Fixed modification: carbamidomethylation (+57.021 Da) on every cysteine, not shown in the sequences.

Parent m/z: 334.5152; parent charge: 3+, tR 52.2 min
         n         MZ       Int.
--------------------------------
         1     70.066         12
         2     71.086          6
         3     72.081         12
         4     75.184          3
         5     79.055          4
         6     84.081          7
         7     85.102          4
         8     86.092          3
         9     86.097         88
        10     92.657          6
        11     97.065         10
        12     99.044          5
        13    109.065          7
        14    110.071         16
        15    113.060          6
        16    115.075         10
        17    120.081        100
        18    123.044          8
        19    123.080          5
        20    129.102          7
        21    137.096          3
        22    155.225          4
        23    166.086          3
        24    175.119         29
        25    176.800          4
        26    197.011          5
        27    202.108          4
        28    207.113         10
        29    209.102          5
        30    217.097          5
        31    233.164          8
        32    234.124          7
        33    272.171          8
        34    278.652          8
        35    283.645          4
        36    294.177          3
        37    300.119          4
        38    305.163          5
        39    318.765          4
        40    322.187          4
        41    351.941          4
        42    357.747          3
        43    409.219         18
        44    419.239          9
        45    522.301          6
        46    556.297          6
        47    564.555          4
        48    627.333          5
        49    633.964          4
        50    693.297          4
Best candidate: INFAHFPR
Match confidence: confident
Next best: none
Elemental formula: C48H68N14O10
Calculated monoisotopic mass: 1000.5243 Da
Share of listed intensity explained: 56%
Protein match: Leucine-rich repeat transmembrane neuronal protein 4 (LRRTM4, Q86VH4)
Residues: 220-227
Taxon: Homo sapiens
Residues the ladder does not order: I1-F3
Interpreted peaks: {"imm. P": 70.066, "imm. L/I": 86.097, "imm. H": 110.071, "imm. F": 120.081, "y1": 175.119, "int. AH": 209.102, "y2": 272.171, "y4++": 278.652, "y3": 419.239, "y4": 556.297, "y5": 627.333}

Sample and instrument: Organism of origin: Homo sapiens. The study examines how protein kinase C stimulation by phorbol ester (PMA) drives differentiation of the MO3.13 human oligodendroglial cell line, using label-free shotgun proteomics. Only untreated control runs are present in this set. Conditions of this sample: strain: MO3.13 oligodendroglial cell line; material: cells; treatment: untreated control; medium: DMEM high glucose with 10% FBS. Digestion protease: trypsin. The spectra come from Q Exactive, and fragmentation was by HCD.